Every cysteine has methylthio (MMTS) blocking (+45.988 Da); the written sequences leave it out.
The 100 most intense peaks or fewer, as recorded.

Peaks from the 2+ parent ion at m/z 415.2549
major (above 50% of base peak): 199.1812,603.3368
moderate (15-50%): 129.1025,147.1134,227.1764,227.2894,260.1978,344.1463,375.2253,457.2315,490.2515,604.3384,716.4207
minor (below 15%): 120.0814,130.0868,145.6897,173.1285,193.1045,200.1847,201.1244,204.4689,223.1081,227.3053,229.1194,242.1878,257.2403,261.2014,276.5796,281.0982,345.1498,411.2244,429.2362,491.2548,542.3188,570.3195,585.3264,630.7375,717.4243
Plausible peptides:
1. LLLDDLK 70%
2. LLIDDLK 25%
These differ only by I and L, which have the same mass.
Ion assignments, taking the likeliest candidate: 147.1134 = y1 +K, 260.1978 = y2 +L, 375.2253 = y3 +D, 490.2515 = y4 +D, 603.3368 = y5 +L, 716.4207 = y6 +L, 227.1764 = b2 +LL, 570.3195 = b5 +LDD, 129.1025 = y1-H2O, 130.0868 = y1-NH3, 242.1878 = y2-H2O, 585.3264 = y5-H2O, 199.1812 = a2, 542.3188 = a5, 201.1244 = int(LD-CO), 229.1194 = int(LD), 344.1463 = int(LDD), 457.2315 = int(LLDD), 200.1847 = a2 iso1, 261.2014 = y2 iso1, 345.1498 = int(LDD) iso1, 491.2548 = y4 iso1, 604.3384 = y5 iso1, 717.4243 = y6 iso1

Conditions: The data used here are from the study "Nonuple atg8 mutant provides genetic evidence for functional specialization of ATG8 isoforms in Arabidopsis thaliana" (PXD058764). Biological source: Arabidopsis thaliana. Conditions of this sample: strain: Col-0; material: seedlings, 7-day-old; extract: streptavidin pull-down of biotinylated proteins, on-bead trypsin digest. Protease used: trypsin. Fragmentation was carried out by HCD, with Orbitrap Exploris 480 as the instrument.